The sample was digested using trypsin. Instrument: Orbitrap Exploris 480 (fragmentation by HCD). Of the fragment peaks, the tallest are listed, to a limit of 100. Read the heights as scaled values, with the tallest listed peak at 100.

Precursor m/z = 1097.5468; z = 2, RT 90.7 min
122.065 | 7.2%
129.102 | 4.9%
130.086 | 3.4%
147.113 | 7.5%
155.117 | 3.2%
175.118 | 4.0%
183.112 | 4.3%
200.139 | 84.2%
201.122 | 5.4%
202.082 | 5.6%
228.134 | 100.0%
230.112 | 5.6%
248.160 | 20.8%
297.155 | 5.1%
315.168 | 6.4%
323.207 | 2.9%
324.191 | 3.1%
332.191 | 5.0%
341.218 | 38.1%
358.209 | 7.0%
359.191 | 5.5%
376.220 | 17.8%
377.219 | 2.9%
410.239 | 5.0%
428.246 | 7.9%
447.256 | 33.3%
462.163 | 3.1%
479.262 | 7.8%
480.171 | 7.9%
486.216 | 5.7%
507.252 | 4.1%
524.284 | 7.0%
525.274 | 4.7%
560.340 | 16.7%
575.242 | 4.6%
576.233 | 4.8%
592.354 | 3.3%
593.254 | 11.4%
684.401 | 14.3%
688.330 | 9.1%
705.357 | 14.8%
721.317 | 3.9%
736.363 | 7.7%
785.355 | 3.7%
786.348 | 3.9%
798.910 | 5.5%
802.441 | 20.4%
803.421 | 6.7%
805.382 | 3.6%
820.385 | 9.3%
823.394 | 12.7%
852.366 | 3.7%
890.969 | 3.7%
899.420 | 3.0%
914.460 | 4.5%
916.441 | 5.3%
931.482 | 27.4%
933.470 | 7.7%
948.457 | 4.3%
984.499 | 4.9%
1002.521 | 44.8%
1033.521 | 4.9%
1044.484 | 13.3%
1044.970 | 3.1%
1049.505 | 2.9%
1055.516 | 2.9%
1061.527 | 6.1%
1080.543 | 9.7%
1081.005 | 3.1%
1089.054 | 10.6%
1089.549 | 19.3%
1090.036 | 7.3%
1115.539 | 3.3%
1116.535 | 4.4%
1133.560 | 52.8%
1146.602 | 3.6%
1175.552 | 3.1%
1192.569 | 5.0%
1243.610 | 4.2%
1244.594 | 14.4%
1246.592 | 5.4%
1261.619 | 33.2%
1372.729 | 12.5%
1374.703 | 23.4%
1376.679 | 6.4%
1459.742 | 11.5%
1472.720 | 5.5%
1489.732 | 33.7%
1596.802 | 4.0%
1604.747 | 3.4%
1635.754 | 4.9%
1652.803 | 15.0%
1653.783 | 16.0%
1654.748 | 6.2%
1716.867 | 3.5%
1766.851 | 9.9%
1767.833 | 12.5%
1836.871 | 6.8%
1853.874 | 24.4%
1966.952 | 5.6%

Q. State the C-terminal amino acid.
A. That is lysine (K).

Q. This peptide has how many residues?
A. 19 residues in total.

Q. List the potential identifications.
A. {"NIISNYDLQMAENQLAQTK": "firm, 99%"}

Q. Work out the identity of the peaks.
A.
m/z 129.102: y1-H2O
m/z 130.086: y1-NH3
m/z 147.113: y1
m/z 183.112: internal-IS-H2O
m/z 200.139: a2
m/z 201.122: internal-IS
m/z 202.082: internal-SN
m/z 228.134: b2
m/z 230.112: internal-QT
m/z 248.160: y2
m/z 297.155: internal-ISN-H2O
m/z 315.168: internal-ISN
m/z 323.207: b3-H2O
m/z 324.191: b3-NH3
m/z 341.218: b3
m/z 358.209: y3-H2O
m/z 359.191: y3-NH3
m/z 376.220: y3
m/z 410.239: b4-H2O
m/z 428.246: b4
m/z 447.256: y4
m/z 480.171: internal-SNYD
m/z 524.284: b5-H2O
m/z 560.340: y5
m/z 688.330: b6-NH3
m/z 705.357: b6
m/z 736.363: y13-H2O 2+
m/z 802.441: y7
m/z 820.385: b7
m/z 914.460: y8-NH3
m/z 916.441: b8-NH3
m/z 931.482: y8
m/z 933.470: b8
m/z 1002.521: y9
m/z 1061.527: b9
m/z 1116.535: y10-NH3
m/z 1133.560: y10
m/z 1192.569: b10
m/z 1243.610: y11-H2O
m/z 1244.594: y11-NH3
m/z 1261.619: y11
m/z 1374.703: y12
m/z 1489.732: y13
m/z 1635.754: y14-NH3
m/z 1652.803: y14
m/z 1766.851: y15
m/z 1853.874: y16
m/z 1966.952: y17
Probably co-isolated: AIDDALHSPLLNNNDIFNAK/2 at m/z 1098.06, with y3 332.191, y4 479.262, b5 486.216, b8 823.394, y9 1049.505, y12 1372.729